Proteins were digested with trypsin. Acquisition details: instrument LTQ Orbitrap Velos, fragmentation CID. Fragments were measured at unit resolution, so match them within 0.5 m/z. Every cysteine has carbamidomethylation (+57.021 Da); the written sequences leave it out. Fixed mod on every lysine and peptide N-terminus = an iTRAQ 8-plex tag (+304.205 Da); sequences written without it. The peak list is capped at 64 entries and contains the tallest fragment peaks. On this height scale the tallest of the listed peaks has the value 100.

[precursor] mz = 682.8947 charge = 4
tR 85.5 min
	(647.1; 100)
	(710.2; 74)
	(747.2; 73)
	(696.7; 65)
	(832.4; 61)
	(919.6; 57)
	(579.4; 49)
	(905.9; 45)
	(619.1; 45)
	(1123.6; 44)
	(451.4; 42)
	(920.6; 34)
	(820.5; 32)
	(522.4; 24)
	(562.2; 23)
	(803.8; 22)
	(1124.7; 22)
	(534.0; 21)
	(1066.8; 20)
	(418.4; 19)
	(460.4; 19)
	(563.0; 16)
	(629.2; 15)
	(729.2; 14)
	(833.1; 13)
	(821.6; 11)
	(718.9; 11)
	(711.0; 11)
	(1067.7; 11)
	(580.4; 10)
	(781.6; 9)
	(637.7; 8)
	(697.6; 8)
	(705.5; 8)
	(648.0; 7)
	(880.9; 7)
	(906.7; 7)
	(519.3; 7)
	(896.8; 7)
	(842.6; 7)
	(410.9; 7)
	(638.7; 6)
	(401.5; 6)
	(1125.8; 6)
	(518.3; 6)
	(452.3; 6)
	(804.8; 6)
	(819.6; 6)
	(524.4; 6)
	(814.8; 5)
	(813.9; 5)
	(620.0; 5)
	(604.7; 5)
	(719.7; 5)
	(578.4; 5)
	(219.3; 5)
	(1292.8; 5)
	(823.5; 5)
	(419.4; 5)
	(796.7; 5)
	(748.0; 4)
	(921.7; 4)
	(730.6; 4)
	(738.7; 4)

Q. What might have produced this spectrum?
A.
1. LTGEDVFGITVPLITSTTGAK (almost certain, 99%)

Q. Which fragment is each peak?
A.
m/z 418.4: b(1)
m/z 419.4: b(1) isotope
m/z 451.4: y(1)
m/z 452.3: y(1) isotope
m/z 460.4: b(6)(2+)
m/z 519.3: b(2)
m/z 522.4: y(2)
m/z 534.0: b(7)(2+)
m/z 579.4: y(3)
m/z 580.4: y(3) isotope
m/z 619.1: b(9)(2+)
m/z 647.1: y(10)(2+)
m/z 696.7: y(11)(2+)
m/z 705.5: b(4)
m/z 710.2: b(11)-H2O(2+)
m/z 718.9: b(11)(2+)
m/z 747.2: y(12)(2+)
m/z 781.6: y(5)
m/z 803.8: y(13)(2+)
m/z 820.5: b(5)
m/z 821.6: b(5) isotope
m/z 832.4: y(14)(2+)
m/z 896.8: y(15)-H2O(2+)
m/z 905.9: y(15)(2+)
m/z 919.6: b(6)
m/z 920.6: b(6) isotope
m/z 1066.8: b(7) or b(18)-H2O(2+)
m/z 1123.6: b(8)
m/z 1124.7: b(8) isotope
m/z 1292.8: y(10)

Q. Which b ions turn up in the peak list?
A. b1, b2, b4, b5, b6, b7, b8, b9 and b11.

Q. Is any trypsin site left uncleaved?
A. Zero.

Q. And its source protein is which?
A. Tyrosine--tRNA ligase, mitochondrial (Yars2, Q5I0L3, Rattus norvegicus), residues 255 to 275.